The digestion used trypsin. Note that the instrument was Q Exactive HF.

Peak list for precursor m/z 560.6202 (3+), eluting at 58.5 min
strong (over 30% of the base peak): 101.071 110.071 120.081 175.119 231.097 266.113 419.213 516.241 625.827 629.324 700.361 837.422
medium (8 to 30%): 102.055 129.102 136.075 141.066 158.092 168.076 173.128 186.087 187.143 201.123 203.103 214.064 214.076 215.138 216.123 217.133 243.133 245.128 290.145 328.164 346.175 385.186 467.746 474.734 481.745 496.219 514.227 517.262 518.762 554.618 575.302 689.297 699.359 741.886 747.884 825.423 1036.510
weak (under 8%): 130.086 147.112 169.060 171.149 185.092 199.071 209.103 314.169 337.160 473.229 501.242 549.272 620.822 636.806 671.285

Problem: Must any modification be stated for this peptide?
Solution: No reportable modification.

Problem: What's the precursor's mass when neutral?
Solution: Multiplying (m/z − 1.00728) by 3 gives a neutral mass of 1678.839 Da.

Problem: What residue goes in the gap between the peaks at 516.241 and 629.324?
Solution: Gap: 113.083 | Match: leucine or isoleucine (L/I) | Residue mass: 113.084

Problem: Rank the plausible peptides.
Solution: QGPFTLAQHALPEDR
Confidence in the match: very high, 99%

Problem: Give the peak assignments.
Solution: 175.119 (y1); 290.145 (y2); 516.241 (y4); 629.324 (y5); 700.361 (y6); 837.422 (y7); 419.213 (y7++); 1036.510 (y9); 518.762 (y9++); 575.302 (y10++); 625.827 (y11++); 699.359 (y12++); 747.884 (y13++); 186.087 (b2); 474.734 (y8-NH3++); 168.076 (b2-H2O); 169.060 (b2-NH3); 266.113 (b3-NH3); 514.227 (b5-NH3); 825.423 (b8-H2O); 481.745 (b9-H2O++); 517.262 (b10-H2O++); 101.071 (a1); 158.092 (a2); 554.618 (precursor-H2O+++); 187.143 (int TL-CO); 209.103 (int HA); 215.138 (int TL); 217.133 (int PF-CO); 245.128 (int PF); 328.164 (int PFT-H2O); 337.160 (int AQH); 346.175 (int PFT); 102.055 (imm(E)); 110.071 (imm(H)); 120.081 (imm(F))

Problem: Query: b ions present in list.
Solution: b2.